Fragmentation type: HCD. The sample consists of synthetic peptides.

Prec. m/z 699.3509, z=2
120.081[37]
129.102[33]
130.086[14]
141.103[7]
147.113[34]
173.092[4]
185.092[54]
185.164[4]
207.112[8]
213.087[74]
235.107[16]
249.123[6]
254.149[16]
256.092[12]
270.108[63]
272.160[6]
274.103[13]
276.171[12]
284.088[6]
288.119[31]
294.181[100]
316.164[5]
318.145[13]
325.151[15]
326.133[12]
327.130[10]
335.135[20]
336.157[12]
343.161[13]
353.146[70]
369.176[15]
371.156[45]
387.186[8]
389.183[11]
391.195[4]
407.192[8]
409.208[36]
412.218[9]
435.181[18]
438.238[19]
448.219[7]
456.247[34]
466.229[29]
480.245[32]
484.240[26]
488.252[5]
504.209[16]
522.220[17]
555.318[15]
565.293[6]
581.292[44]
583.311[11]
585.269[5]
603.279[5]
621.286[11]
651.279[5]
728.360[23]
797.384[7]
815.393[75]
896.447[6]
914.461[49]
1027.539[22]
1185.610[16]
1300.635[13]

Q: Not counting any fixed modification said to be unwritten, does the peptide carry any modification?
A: No, nothing to report.

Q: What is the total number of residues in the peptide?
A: 13 residues long.

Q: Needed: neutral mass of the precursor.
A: Neutral mass: 1396.687 Da; formula: (m/z − 1.00728) × 2.

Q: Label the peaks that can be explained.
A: F immonium at 120.081, y1-H2O at 129.102, y1-NH3 at 130.086, y1 at 147.113, TA internal at 173.092, a2 at 185.092, SF-CO internal at 207.112, b2 at 213.087, SF internal at 235.107, FT internal at 249.123, GTL-H2O internal at 254.149, DGT-H2O internal at 256.092, b3 at 270.108, GTL internal at 272.160, DGT internal at 274.103, y2-H2O at 276.171, TAD internal at 288.119, y2 at 294.181, SFT-H2O internal at 318.145, SFT internal at 336.157, a4 at 343.161, b4-H2O at 353.146, b4 at 371.156, DGTL internal at 387.186, y3-H2O at 391.195, SFTA internal at 407.192, y3 at 409.208, a5 at 456.247, b5-H2O at 466.229, y4 at 480.245, b5 at 484.240, b6-H2O at 565.293, y5 at 581.292, b6 at 583.311, y6 at 728.360, y7-H2O at 797.384, y7 at 815.393, y8-H2O at 896.447, y8 at 914.461, y9 at 1027.539, y11 at 1185.610, y12 at 1300.635

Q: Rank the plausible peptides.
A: PDGTLVSFTADFK (confidence 0.99)

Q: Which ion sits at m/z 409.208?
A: That peak, m/z 409.208, is y3: the last 3 residues (DFK), charge 1+.

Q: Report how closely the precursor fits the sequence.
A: Using the theoretical m/z of 699.3510, one obtains an error of -0.1 ppm.

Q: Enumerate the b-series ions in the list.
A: b2, b3, b4, b5 and b6.

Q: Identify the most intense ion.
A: The peak at m/z 294.181 comes from y2, that is, the last 2 residues (FK), charge 1+.